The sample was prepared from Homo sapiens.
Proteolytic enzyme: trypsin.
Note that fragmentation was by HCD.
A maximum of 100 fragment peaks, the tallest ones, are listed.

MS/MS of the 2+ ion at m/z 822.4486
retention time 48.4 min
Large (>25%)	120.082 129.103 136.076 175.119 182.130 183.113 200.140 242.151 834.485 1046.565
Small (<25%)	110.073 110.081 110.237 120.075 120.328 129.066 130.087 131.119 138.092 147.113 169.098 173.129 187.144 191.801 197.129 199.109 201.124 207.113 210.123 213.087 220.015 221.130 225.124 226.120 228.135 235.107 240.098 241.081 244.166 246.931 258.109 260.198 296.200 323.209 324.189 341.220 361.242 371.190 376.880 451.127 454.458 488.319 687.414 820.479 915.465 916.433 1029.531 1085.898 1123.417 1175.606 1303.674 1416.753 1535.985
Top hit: QVLQEPDFAQSLLR - fairly confident, 90%
PTMs: none
Elemental formula: C73H118N20O23
Error: +9.0 ppm
Backbone bonds with an ion: 8 of 13
Taxon: Homo sapiens
Order not shown by the fragments: Q1-V2, P6-D7, A9-Q10, S11-L13
Annotated peaks:
1046.565 y9
200.140 a2
120.082 F immonium
834.485 y7
183.113 SL-H2O internal
242.151 LQ internal
175.119 y1
228.135 b2
210.123 b2-H2O
173.129 SL-CO internal
258.109 QE internal
1416.753 y12
1029.531 y9-NH3
201.124 SL internal
1175.606 y10
324.189 b3-NH3
323.209 b3-H2O
488.319 y4
1303.674 y11
371.190 LQE internal
687.414 y6
341.220 b3
213.087 PD internal
240.098 QE-H2O internal